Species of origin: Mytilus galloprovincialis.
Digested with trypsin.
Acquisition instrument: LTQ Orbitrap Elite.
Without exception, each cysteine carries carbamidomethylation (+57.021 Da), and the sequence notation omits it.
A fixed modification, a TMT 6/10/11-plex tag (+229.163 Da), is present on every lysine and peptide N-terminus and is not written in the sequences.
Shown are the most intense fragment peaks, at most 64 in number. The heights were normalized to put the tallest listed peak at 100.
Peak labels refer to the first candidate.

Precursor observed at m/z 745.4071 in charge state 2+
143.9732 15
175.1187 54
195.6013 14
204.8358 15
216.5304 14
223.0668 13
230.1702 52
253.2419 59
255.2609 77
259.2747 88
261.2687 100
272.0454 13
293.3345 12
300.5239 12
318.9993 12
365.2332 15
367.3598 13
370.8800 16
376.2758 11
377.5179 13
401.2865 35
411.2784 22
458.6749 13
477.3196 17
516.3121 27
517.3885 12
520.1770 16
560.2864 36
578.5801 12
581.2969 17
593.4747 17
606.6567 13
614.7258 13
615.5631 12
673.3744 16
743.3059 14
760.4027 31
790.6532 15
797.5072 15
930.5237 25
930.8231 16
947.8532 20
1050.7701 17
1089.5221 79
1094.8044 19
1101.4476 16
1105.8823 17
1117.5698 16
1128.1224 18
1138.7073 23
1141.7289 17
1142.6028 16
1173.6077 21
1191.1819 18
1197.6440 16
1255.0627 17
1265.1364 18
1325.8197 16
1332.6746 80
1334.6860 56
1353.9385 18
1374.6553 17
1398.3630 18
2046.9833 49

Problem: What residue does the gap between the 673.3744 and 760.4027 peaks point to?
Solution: Observed 87.0283, residue mass 87.0320, matched to serine (S).

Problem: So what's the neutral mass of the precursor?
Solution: 1488.800 Da, from (m/z − 1.00728) × 2.

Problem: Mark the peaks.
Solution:
y1: 175.12
y3: 401.29
y4: 516.31
y8: 930.52
y10: 1173.61
b3: 560.29
b4: 673.37
b5: 760.40
b8: 1089.52
intact tag: 230.17

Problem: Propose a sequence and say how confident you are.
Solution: SQDISVDDLLR
Confidence: confident
Lower-ranked matches: n/a

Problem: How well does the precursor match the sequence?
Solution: Calculated m/z: 745.4066; error: +0.7 ppm.

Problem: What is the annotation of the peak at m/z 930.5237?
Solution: The peak at m/z 930.5237 comes from y8, that is, the last 8 residues (ISVDDLLR), charge 1+.

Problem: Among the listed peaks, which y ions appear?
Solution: y1, y3, y4, y8 and y10.

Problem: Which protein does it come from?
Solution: Vacuolar-sorting protein SNF8 (MGAL_10B029020, A0A8B6HUH2), residues 136 to 146.